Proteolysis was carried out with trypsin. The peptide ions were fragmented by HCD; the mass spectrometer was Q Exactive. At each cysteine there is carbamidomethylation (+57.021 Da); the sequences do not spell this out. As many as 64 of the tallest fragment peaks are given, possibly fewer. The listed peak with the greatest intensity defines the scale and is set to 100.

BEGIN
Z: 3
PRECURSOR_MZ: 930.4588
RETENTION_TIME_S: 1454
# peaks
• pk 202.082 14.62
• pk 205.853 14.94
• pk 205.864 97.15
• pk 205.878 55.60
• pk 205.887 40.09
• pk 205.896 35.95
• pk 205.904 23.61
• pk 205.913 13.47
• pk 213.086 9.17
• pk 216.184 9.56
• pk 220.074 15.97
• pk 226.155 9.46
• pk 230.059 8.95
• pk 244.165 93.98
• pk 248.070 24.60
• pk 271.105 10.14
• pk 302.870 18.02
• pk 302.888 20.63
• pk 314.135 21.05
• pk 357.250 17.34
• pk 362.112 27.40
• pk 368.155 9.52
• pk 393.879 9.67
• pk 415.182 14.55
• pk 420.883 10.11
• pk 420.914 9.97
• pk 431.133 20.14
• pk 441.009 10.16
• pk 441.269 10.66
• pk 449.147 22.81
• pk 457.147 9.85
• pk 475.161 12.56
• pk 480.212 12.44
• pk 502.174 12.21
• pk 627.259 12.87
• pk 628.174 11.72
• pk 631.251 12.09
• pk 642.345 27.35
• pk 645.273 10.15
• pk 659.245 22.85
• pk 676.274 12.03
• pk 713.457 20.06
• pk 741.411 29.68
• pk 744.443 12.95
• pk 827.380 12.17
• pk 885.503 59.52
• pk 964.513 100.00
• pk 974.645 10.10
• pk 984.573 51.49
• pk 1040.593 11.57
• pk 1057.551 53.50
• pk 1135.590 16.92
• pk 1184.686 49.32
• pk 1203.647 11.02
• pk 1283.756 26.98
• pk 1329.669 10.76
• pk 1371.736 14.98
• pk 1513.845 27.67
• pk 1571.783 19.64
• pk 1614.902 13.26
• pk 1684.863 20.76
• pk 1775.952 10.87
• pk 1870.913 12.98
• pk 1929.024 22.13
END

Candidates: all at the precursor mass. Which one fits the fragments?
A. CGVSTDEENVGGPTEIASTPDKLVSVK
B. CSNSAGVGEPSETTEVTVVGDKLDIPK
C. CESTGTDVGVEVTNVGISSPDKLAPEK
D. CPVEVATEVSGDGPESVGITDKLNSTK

Option B. Totals of matched b and y ions: 0 for A, 16 for B, 0 for C and 0 for D.

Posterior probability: 99%
Assignments: 964.513 -> y18^2 | 244.165 -> y2 | 885.503 -> y8 | 1057.551 -> y20^2 | 984.573 -> y9 | 1184.686 -> y11 | 1513.845 -> y14 | 362.112 -> b3 | 1283.756 -> y12 | 248.070 -> b2 | 659.245 -> b7-NH3 | 449.147 -> b4 | 314.135 -> int. EPS | 431.133 -> b4-H2O | 713.457 -> y6 | 357.250 -> y3 | 1135.590 -> y22^2 | 220.074 -> a2 | 202.082 -> int. SN | 415.182 -> int. PSET | 1614.902 -> y15 | 502.174 -> b5-H2O | 676.274 -> b7 | 645.273 -> int. PSETTE | 226.155 -> y2-H2O | 230.059 -> b2-H2O